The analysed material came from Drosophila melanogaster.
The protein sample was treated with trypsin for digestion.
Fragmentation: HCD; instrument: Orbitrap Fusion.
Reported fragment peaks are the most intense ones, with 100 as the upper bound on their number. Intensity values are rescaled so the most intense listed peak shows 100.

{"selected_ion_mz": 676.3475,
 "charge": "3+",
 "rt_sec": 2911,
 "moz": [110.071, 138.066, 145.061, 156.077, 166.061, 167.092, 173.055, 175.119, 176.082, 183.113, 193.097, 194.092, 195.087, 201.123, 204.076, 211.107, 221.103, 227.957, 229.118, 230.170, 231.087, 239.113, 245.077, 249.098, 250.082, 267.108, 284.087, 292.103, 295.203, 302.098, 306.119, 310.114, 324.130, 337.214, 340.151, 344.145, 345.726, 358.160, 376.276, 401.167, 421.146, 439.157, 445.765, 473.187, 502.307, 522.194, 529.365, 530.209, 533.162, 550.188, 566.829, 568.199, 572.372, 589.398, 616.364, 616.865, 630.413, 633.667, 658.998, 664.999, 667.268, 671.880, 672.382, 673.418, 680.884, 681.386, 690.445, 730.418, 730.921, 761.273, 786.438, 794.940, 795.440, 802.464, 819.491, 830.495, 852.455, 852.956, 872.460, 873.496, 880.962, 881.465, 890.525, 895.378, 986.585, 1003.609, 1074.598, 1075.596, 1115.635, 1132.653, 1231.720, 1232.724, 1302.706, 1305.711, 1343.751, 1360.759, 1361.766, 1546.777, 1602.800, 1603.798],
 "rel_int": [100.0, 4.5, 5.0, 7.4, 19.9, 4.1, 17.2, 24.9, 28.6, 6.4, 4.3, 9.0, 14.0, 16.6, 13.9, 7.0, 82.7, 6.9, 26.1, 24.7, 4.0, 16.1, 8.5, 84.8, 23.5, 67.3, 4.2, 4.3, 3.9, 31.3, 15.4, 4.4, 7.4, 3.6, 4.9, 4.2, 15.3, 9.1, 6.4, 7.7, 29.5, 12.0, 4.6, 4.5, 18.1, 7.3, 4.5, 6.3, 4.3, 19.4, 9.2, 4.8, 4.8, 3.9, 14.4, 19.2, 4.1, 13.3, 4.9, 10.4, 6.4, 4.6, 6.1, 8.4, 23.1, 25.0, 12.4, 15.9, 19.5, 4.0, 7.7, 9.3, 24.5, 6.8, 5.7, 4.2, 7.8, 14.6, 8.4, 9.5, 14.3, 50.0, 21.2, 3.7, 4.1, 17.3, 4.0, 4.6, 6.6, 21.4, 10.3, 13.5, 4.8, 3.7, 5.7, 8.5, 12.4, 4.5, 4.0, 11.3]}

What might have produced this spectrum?
EHGDEVEVELAETGK[+229.1629]R
ID confidence: near certain, 99%

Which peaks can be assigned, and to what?
imm(H) 110.071; b2-H2O 249.098; b2 267.108; int. GDE 302.098; b4-H2O 421.146; int. EV 229.118; y10²⁺ M+1 681.386; y1 175.119; tag ion 230.170; y10²⁺ 680.884; y8 1132.653; y6 890.525; y11²⁺ M+1 730.921; b5-H2O 550.188; y9²⁺ M+1 616.865; y7²⁺ 502.307; y7 1003.609; int. GD 173.055; int. EV-CO 201.123; a2 239.113; y11²⁺ 730.418; b3-H2O 306.119; y4²⁺ 345.726; y13²⁺ M+1 852.956; y9²⁺ 616.364; y14²⁺ 880.962; int. HG 195.087; y9 M+1 1232.724; y10 M+1 1361.766; y4 690.445; b4 439.157; y9 1231.720; y6-NH3 873.496; y12²⁺ 794.940; y8²⁺ 566.829; int. EVE 358.160; y10 1360.759; int. DE 245.077; y4-NH3 673.418; y13²⁺ 852.455; int. GDEV 401.167; b3 324.130; int. EV-H2O 211.107; y5-NH3 802.464; y8-NH3 1115.635; b6 667.268; y10-H2O²⁺ M+1 672.382; y5 819.491; int. GD-CO 145.061; int. EVE-H2O 340.151; y3-NH3 572.372; b5 568.199; y6²⁺ 445.765; y10-H2O²⁺ 671.880; int. DEVE 473.187; int. HGD 310.114; int. DEV 344.145; int. GDE-H2O 284.087; int. HG-CO 167.092; y7-NH3 986.585; y3 589.398; y3²⁺ 295.203; b8 895.378; y4-NH3²⁺ 337.214

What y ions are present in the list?
y1, y3, y4, y5, y6, y7, y8, y9, y10, y11, y12, y13 and y14.

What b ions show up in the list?
b2, b3, b4, b5, b6 and b8.

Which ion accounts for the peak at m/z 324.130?
m/z 324.130 is assigned as b3, that is, the first 3 residues (EHG), charge 1+.